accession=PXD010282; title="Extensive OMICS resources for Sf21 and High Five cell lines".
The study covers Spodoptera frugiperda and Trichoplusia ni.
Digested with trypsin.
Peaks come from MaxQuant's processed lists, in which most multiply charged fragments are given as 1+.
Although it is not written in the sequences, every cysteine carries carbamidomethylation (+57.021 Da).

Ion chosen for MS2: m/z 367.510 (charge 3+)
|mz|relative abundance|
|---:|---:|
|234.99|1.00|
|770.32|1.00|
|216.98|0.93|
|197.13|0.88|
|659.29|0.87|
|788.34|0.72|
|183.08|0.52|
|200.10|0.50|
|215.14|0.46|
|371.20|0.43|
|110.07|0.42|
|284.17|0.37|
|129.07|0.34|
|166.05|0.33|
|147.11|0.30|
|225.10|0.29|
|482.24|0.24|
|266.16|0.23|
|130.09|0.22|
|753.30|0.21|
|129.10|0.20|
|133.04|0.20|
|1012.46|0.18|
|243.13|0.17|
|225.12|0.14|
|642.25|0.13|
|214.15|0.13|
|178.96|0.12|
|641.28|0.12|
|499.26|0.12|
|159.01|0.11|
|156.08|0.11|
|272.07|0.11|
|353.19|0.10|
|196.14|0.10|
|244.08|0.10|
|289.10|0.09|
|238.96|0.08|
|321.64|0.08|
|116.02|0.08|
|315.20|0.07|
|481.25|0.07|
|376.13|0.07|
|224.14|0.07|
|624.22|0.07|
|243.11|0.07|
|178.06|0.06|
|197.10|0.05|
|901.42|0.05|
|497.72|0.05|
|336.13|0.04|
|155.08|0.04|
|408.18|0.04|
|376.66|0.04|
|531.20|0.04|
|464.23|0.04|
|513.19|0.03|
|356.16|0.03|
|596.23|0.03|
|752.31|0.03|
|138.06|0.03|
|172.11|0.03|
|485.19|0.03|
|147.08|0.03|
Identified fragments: 147.11 y1 +K | 284.17 y2 +H | 371.20 y3 +S | 499.26 y4 +Q | 659.29 y5 +C | 788.34 y6 +E | 901.42 y7 +I | 200.10 b2 +AQ | 129.10 y1-H2O | 130.09 y1-NH3 | 266.16 y2-H2O | 353.19 y3-H2O | 481.25 y4-H2O | 482.24 y4-NH3 | 641.28 y5-H2O | 321.64 y5-NH3^2 | 770.32 y6-H2O | 1012.46 y8-NH3 | 183.08 b2-NH3 | 172.11 a2 | 197.10 int SH-CO | 215.14 int IE-CO | 225.10 int SH | 225.12 int IE-H2O | 243.13 int IE | 289.10 int CQ | 376.13 int CQS | 513.19 int CQSH | 110.07 imm(H) | 133.04 imm(C(cam))
Candidate peptides:
* AQIECQSHK, 99%
Modifications: only the fixed ones
Molecular formula: C44H73N15O16S
Monoisotopic mass: 1099.5080 Da
Bonds covered: 7 of 8
Neutral mass: 1099.508 Da